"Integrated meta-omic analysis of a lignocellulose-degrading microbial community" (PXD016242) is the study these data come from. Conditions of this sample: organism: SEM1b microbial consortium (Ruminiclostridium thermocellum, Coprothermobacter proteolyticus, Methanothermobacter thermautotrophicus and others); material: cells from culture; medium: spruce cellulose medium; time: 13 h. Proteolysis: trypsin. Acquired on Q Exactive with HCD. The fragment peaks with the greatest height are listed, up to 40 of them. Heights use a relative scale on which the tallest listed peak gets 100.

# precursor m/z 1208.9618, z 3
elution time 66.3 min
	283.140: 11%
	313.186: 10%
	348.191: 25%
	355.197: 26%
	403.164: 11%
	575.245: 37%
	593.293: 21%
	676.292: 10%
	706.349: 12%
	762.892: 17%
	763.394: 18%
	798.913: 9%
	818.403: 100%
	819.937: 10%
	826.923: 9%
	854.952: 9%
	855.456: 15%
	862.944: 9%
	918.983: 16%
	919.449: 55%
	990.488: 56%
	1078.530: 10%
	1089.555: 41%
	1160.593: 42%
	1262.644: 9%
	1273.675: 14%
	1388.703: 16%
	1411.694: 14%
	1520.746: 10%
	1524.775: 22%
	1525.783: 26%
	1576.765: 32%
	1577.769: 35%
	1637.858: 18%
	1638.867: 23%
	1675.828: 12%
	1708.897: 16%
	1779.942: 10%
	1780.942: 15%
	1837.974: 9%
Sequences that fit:
1) LAYVGDGNNVAHSLLLAAGLVGMDIAVATPQGYEPK | high
PTMs: none | Molecular formula: C162H258N42O50S | Theoretical neutral mass: 3623.8658 Da | Precursor error: -0.6 ppm | Backbone bonds with an ion: 17 of 35 | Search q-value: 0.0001 | Protein: Ornithine carbamoyltransferase (argF, B5Y9F2) | Measured neutral mass: 3623.864 Da | Residues whose order the peaks leave open: L1-Y3, V4-L14, G22-M23, P30-Q31, G32-K36
Assigned peaks:
- PQG internal, 283.14
- LAAG internal, 313.19
- b3, 348.19
- y3-H2O, 355.20
- VGMD internal, 403.16
- PQGYE internal, 575.25
- y5, 593.29
- b14²⁺, 706.35
- b15²⁺, 762.89
- b15²⁺ isotope, 763.39
- y7, 818.40
- b17²⁺, 854.95
- b17²⁺ isotope, 855.46
- b19²⁺, 918.98
- y8, 919.45
- y9, 990.49
- y10, 1089.56
- y11, 1160.59
- y12, 1273.68
- y13, 1388.70
- b14, 1411.69
- b15, 1524.78
- b15 isotope, 1525.78
- y15, 1576.77
- y15 isotope, 1577.77
- b16, 1637.86
- b16 isotope, 1638.87
- y16, 1675.83
- b17, 1708.90
- b18, 1779.94
- b18 isotope, 1780.94